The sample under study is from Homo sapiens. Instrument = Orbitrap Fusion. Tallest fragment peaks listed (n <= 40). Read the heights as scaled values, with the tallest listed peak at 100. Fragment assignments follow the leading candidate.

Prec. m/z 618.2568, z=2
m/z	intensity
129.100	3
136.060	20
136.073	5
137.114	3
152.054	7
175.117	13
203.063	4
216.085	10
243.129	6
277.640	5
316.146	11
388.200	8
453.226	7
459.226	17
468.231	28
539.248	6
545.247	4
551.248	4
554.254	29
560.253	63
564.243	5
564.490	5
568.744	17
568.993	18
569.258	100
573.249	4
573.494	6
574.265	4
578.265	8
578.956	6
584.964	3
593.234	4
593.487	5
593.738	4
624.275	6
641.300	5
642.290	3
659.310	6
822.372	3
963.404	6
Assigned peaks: no ion series assigned
Ranked matches: no reliable match
Measured neutral mass: 1234.499 Da